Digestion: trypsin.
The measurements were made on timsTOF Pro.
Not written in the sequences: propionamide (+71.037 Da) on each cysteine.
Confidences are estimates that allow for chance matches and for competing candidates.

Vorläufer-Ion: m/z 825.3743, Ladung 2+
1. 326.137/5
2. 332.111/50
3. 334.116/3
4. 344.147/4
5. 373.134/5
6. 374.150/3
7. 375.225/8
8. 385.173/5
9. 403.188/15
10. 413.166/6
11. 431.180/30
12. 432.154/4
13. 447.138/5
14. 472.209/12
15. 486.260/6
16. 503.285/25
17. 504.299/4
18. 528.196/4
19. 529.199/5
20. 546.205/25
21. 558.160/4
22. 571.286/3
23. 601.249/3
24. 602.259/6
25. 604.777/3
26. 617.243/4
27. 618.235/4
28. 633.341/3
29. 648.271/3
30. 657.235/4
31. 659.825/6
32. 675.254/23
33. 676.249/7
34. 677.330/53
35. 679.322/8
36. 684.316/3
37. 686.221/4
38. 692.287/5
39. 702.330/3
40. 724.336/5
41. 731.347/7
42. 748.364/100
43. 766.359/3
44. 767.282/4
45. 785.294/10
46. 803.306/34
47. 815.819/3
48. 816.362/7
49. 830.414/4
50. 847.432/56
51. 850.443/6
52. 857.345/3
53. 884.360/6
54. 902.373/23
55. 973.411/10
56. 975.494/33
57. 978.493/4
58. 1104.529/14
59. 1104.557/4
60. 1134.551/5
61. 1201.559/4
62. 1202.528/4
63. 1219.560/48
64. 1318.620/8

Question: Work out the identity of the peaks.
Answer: 326.137 -> int(DEV-H2O), 332.111 -> b3, 344.147 -> int(DEV), 373.134 -> int(DEQ), 374.150 -> int(ACQ), 375.225 -> y3, 413.166 -> b4-H2O, 431.180 -> b4, 432.154 -> int(CQE), 486.260 -> y4-NH3, 503.285 -> y4, 528.196 -> b5-H2O, 546.205 -> b5, 657.235 -> b6-H2O, 659.825 -> y11 2+, 675.254 -> b6, 677.330 -> y5, 724.336 -> y12 2+, 731.347 -> y6-NH3, 748.364 -> y6, 785.294 -> b7-H2O, 803.306 -> b7, 816.362 -> prec-H2O 2+, 830.414 -> y7-NH3, 847.432 -> y7, 884.360 -> b8-H2O, 902.373 -> b8, 973.411 -> b9, 975.494 -> y8, 1104.529 -> y9, 1201.559 -> y10-H2O, 1202.528 -> y10-NH3, 1219.560 -> y10, 1318.620 -> y11

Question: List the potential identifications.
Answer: SDEVDEQVACQEVK [99%]

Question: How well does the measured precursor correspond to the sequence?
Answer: Theoretical m/z 825.3698; mass error +5.5 ppm.

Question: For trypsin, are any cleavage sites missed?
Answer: There are none.